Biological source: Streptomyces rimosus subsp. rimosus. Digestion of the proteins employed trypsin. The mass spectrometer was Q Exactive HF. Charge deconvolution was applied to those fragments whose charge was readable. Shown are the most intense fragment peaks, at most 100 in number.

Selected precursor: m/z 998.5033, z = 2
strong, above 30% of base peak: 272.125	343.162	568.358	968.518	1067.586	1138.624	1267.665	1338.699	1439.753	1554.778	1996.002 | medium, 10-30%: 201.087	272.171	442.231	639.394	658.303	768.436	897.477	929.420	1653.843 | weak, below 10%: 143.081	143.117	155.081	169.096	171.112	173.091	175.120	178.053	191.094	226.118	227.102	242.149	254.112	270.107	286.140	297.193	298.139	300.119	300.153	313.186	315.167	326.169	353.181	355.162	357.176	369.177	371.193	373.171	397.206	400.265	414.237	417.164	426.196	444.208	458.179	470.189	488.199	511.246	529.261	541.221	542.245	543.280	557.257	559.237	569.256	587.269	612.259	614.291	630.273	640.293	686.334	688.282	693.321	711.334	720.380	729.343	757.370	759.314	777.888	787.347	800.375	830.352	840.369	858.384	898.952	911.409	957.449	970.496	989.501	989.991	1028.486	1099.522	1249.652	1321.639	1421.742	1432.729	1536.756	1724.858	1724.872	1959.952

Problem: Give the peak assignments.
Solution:
- 175.120: y1 +R
- 272.171: y2 +P
- 400.265: y3 +K
- 568.358: y5 +PA
- 639.394: y6 +A
- 768.436: y7 +E
- 897.477: y8 +E
- 968.518: y9 +A
- 1067.586: y10 +V
- 1138.624: y11 +A
- 1267.665: y12 +E
- 1338.699: y13 +A
- 1439.753: y14 +T
- 720.380: y14^2
- 1554.778: y15 +D
- 777.888: y15^2
- 1653.843: y16 +V
- 1724.872: y17 +A
- 201.087: b2 +AE
- 272.125: b3 +A
- 343.162: b4 +A
- 442.231: b5 +V
- 557.257: b6 +D
- 658.303: b7 +T
- 729.343: b8 +A
- 858.384: b9 +E
- 929.420: b10 +A
- 1028.486: b11 +V
- 1099.522: b12 +A
- 1249.652: y12-18
- 1421.742: y14-18
- 1536.756: y15-18
- 254.112: b3-18
- 640.293: b7-18
- 711.334: b8-18
- 840.369: b9-18
- 911.409: b10-18
- 173.091: a2
- 315.167: a4
- 414.237: a5
- 529.261: a6
- 989.501: p-18^2
- 989.991: p-17^2
- 1996.002: p
- 143.081: int(AA)
- 143.117: int(AV-28)
- 169.096: int(AP)
- 171.112: int(AV)
- 242.149: int(AAV)
- 286.140: int(AVD)
- 297.193: int(PAK)
- 298.139: int(EAP)
- 300.153: int(EAV)
- 357.176: int(AAVD)
- 369.177: int(EAPA)
- 371.193: int(EAAV)
- 373.171: int(TAEA)
- 417.164: int(DTAE)

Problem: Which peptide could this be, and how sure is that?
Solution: AEAAVDTAEAVAEEAPAKPR
Confidence: 99%
Runners-up: none close

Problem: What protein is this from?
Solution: RNA helicase (cshA, A0ABY3Z3Z7), residues 783 to 802.

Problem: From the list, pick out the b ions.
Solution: b2, b3, b4, b5, b6, b7, b8, b9, b10, b11 and b12.

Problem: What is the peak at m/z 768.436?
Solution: What appears at m/z 768.436 is y7, namely the last 7 residues (EAPAKPR), charge 1+.

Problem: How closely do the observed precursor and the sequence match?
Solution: Calc. m/z 998.5027, error +0.6 ppm.